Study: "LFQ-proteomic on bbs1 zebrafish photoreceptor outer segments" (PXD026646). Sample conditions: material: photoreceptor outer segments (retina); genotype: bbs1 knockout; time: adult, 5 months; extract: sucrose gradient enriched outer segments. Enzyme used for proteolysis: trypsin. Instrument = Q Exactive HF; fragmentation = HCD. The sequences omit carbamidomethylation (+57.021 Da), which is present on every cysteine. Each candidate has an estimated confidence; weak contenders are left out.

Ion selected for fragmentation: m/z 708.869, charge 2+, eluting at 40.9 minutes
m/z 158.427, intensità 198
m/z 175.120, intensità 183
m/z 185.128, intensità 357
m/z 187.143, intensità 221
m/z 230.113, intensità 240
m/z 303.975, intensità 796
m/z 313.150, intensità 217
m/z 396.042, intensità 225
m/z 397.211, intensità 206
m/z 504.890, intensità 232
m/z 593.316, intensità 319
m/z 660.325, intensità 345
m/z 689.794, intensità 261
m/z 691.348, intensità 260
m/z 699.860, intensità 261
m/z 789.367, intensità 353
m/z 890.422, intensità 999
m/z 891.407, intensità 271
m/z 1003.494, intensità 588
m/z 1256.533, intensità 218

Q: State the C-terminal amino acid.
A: The residue is arginine (R).

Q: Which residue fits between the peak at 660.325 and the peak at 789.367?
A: They sit 129.042 apart, and that matches glutamate (E) (residue mass 129.043).

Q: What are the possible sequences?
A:
#1 LATQLTEEEQVR	firm, 99%

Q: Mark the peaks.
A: y7 at 890.422; y8 at 1003.494; b2 at 185.128; y6 at 789.367; y5 at 660.325; prec-18(2+) at 699.860; int(TQ) at 230.113; b4-17 at 397.211; y1 at 175.120